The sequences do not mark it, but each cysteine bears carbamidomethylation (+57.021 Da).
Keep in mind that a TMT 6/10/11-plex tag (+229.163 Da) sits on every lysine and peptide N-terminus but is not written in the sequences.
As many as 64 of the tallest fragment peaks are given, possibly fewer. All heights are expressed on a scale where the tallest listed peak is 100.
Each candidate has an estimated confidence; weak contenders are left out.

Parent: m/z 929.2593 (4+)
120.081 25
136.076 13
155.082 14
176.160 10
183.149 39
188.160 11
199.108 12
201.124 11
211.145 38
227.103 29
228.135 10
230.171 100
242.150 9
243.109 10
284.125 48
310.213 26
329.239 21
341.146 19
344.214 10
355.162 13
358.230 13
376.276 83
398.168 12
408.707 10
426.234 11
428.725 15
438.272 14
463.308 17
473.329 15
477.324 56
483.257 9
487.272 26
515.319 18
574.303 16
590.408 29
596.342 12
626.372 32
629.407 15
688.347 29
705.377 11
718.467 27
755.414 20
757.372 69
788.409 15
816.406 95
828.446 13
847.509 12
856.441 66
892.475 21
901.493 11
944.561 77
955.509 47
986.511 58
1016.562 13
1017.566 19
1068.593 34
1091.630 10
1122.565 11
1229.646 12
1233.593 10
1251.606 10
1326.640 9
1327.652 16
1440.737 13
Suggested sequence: QESNQIGPEGGILSSTTVPLVQASFPEGALTK (good)
Molecular formula: C158[13C]8H271N39[15N]2O54
Theoretical neutral mass: 3712.9929 Da
Bonds covered: 14 of 31
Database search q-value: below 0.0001
Protein match: Ankyrin-3 (Ank3, G5E8K5)
Position in protein: 1143-1174
Taxon: Mus musculus
Neutral mass: 3713.008 Da
Identified fragments: immonium F 120.081, internal GGI 228.135, cleaved tag 230.171, internal GAL 242.150, internal GPE 284.125, internal VPL 310.213, internal GPEG 341.146, internal PEGA 355.162, b1 358.230, y1 376.276, internal PLVQ 438.272, y2 477.324, b2 487.272, b3 574.303, y3 590.408, internal PLVQAS 596.342, b4 688.347, y5 718.467, a5 788.409, b5 816.406, y6 847.509, y7 944.561, b7 986.511, y8 1091.630, b10-H2O 1251.606, b11 1326.640
Likely interfering peptide: SYYNVVLQNILETEHEYSK/3 at m/z 929.83, with y2 463.308, y3 626.372, y4 755.414, b4 757.372, b5 856.441, y5 892.475, b6 955.509, b7 1068.593, y7 1122.565

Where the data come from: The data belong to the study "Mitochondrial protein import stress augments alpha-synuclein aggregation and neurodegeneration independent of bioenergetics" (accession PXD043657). Organism: Mus musculus. Sample conditions: material: spinal cord, Triton X-100 insoluble fraction; extract: 0.5% Triton X-100 insoluble fraction. The protein sample was treated with trypsin for digestion. Instrument used: Orbitrap Fusion Lumos.